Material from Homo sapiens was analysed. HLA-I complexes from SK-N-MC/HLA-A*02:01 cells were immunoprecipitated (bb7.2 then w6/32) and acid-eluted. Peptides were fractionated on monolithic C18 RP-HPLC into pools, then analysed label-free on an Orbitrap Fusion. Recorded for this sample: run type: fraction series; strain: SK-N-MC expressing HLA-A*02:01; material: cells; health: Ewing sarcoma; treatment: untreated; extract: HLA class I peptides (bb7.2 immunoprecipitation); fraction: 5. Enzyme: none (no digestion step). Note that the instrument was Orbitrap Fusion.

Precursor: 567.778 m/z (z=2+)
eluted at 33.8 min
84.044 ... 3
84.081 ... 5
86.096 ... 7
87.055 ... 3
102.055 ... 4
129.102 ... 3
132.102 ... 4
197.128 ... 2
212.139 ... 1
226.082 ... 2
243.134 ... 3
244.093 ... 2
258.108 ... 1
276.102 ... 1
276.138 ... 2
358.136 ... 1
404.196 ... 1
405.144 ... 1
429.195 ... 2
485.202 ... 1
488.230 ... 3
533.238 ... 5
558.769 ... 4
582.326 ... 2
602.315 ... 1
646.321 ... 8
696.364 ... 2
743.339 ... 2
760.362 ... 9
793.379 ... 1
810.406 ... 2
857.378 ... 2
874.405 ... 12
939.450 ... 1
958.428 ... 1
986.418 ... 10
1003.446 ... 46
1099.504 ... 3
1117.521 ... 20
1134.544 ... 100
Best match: KM(ox)QELNNEI (secure, 99%)
Calculated monoisotopic mass: 1133.5387 Da
Backbone bonds with an ion: 7 of 8
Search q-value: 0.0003
Taxon: Homo sapiens
Measured neutral mass: 1133.541 Da
Residues the ladder does not order: K1-M2
Ion assignments:
parent 1134.544
b8 1003.446
b7 874.405
b8-NH3 986.418
b6 760.362
b5 646.321
imm. L/I 86.096
b4 533.238
imm. K-NH3 84.081
imm. E 102.055
y1 132.102
parent-H2O(2+) 558.769
imm. E-H2O 84.044
y2-H2O 243.134
imm. N 87.055
b7-NH3 857.378
b2 276.138
b6-NH3 743.339
NE-H2O internal 226.082
b5-CH4SO 582.326
b7-NH3(2+) 429.195
b6-CH4SO 696.364
NE internal 244.093
b7-CH4SO 810.406
b2-CH4SO 212.139
y5 602.315
M(ox)Q internal 276.102
QE internal 258.108
b8-CH4SO 939.450
M(ox)QE internal 405.144
b3 404.196
NNE internal 358.136